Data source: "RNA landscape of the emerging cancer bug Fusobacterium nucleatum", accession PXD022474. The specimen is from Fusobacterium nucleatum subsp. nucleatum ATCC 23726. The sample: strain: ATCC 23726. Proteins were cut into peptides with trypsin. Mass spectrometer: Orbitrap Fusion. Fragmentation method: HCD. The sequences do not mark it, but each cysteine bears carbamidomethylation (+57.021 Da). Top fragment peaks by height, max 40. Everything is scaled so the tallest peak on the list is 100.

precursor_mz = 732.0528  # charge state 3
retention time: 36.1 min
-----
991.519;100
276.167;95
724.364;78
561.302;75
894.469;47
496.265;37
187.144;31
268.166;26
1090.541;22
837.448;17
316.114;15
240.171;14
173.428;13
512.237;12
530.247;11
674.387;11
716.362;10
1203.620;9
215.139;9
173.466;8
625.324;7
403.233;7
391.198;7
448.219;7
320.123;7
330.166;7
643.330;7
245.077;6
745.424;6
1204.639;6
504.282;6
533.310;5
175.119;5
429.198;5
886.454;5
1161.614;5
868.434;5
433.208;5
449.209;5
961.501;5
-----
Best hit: TLDEALKDFGIPGIYGIDTR 99%
Molecular formula: C99H156N24O32
Precursor error: +2.2 ppm
Share of listed intensity explained: 88%
Cleavages seen: 15 of 19
From protein: Carbamoyl phosphate synthase small chain (carA, Q8RG87)
Precursor neutral mass: 2193.137 Da
Order not shown by the fragments: T1-L2, E4-A5, K7-D8, F9-G10
Fragment assignments: y1 = 175.119, y2 = 276.167, y3 = 391.198, y4 = 504.282, y5 = 561.302, y6 = 724.364, y7 = 837.448, y8 = 894.469, y9 = 991.519, y9^2 = 496.265, b2 = 215.139, b3 = 330.166, b5 = 530.247, b6 = 643.330, b8 = 886.454, b10 = 1090.541, b11 = 1203.620, b5-H2O = 512.237, b6-H2O = 625.324, b8-H2O = 868.434, a2 = 187.144, internal-DE = 245.077, internal-GIP = 268.166, internal-DEA = 316.114, internal-DFG = 320.123, internal-LDEA = 429.198, internal-DFGI = 433.208, internal-KDFG = 448.219